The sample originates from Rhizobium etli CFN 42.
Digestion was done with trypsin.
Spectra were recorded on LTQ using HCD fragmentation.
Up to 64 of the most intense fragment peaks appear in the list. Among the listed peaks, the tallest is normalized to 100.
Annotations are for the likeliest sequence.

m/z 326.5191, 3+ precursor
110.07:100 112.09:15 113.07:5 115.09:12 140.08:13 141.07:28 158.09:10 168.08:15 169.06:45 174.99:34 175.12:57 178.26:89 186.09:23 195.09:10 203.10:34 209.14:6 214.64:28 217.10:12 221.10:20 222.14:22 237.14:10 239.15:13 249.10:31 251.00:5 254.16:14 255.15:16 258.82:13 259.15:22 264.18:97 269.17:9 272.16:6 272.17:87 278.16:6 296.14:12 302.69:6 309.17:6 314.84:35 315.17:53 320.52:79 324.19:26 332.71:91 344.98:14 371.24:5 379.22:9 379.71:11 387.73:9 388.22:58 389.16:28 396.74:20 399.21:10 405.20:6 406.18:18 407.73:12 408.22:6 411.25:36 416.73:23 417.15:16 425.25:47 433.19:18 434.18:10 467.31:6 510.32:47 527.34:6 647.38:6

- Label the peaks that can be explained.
  110.07 immonium H | 264.18 y4^2 | 332.71 y5^2 | 272.17 y2 | 320.52 prec-18^3 | 388.22 y6-17^2 | 175.12 y1 | 425.25 y7^2 | 510.32 y4-17 | 169.06 b2-17 | 411.25 y3-17 | 214.64 y3^2 | 324.19 y5-17^2 | 186.09 b2 | 416.73 y7-17^2 | 222.14 y5^3 | 396.74 y6^2 | 433.19 b4-18 | 255.15 y2-17 | 112.09 immonium R-17 | 168.08 b2-18 | 254.16 y2-18 | 217.10 b4-18^2 | 296.14 b3-18 | 434.18 b4-17 | 158.09 a2 | 237.14 int. HV | 527.34 y4 | 647.38 y5-17 | 209.14 int. HV-28

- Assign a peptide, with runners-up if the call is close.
  QGQHVRPR
Confidence: high, 99%